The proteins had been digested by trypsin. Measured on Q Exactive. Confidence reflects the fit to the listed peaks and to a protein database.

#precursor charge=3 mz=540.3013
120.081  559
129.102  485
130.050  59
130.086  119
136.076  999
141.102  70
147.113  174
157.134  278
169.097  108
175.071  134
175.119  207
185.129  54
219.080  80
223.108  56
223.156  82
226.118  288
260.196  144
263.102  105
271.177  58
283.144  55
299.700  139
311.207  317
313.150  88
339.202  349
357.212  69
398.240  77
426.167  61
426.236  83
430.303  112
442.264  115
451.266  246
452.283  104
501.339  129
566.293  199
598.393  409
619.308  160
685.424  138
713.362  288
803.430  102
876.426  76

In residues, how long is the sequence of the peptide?
15 residues.

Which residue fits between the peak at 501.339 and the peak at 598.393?
A gap of 97.054 fits proline (P), residue mass 97.053.

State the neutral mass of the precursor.
1617.882 Da, calculated as (m/z − 1.00728) × 3.

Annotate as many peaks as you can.
  120.081 immonium F
  129.102 y1-H2O
  130.086 y1-NH3
  147.113 y1
  157.134 a2
  185.129 b2
  226.118 int PAG
  260.196 y2
  299.700 y6 2+
  313.150 int SPAG
  339.202 int PAGI
  357.212 int KEV
  430.303 y4
  442.264 b4
  452.283 int PAGII
  501.339 y5
  598.393 y6
  685.424 y7
  803.430 b7

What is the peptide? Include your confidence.
AIKEVFDMSPAGIIK 99%
Apparently also in the isolation window: DSYFDYLR (2+, m/z 539.75): y1 175.119, y3 451.266, y4 566.293, y5 713.362, y6 876.426